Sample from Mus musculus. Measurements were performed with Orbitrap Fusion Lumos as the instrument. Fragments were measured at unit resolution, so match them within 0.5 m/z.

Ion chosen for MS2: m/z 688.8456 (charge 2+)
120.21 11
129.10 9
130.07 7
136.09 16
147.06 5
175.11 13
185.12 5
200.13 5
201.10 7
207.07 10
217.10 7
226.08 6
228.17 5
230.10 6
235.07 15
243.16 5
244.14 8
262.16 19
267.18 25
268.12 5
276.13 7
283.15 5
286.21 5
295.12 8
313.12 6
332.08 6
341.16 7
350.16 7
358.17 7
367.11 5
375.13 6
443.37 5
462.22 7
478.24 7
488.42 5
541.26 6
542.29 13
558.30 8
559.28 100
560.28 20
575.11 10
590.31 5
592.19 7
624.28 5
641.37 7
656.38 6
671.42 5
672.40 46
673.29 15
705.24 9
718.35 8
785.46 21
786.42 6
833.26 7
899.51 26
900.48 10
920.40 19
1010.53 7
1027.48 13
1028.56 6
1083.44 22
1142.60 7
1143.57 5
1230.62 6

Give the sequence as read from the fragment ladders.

The neutral mass calculated from the precursor m/z 688.8456 and charge 2+ is 1375.677 Da.

With water plus a proton (19.018) as the starting point, the y ladder from the C-terminus reads:
y1 175.11: +156.09 = R
y2 276.13: +101.02 = T
y3 375.13: +99.00 = V
y4 462.22: +87.09 = S
y5 559.28: +97.06 = P
y6 672.40: +113.12 = L/I
y7 785.46: +113.06 = L/I
y8 899.51: +114.05 = N
y9 1027.48: +127.97 = K/Q
y10 1142.60: +115.12 = D
Last y -> MH+ (whole peptide): 234.08 = residues left unassigned

For the b series, read from the N-terminus and start from a proton (1.007):
b? 235.07: +234.06 = residues left unassigned
b? 350.16: +115.09 = D
b? 478.24: +128.08 = K/Q
b? 592.19: +113.95 = N
b? 705.24: +113.05 = L/I

Result: {234.06}D(K/Q)NLLPSVTR, incomplete where a mass is shown. L is written for L/I.

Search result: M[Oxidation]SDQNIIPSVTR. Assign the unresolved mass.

M[Oxidation]S accounts for the 234.06 gap (calc. 234.067).
Whole peptide: calculated 1375.677 Da, measured 1375.677.

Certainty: 99%
Explained peaks: y(1) (175.11); a(2) (207.07); b(2)-H2O (217.10); b(2) (235.07); y(2) (276.13); b(3)-H2O (332.08); b(3) (350.16); y(3)-NH3 (358.17); y(3) (375.13); y(4) (462.22); b(4) (478.24); y(5)-H2O (541.26); y(5)-NH3 (542.29); y(5) (559.28); y(5) iso1 (560.28); b(5)-NH3 (575.11); b(5) (592.19); y(6) (672.40); y(6) iso1 (673.29); b(6) (705.24); y(7) (785.46); y(7) iso1 (786.42); y(8) (899.51); y(8) iso1 (900.48); y(9)-NH3 (1010.53); y(9) (1027.48); y(9) iso1 (1028.56); b(10)-H2O (1083.44); y(10) (1142.60); y(10) iso1 (1143.57)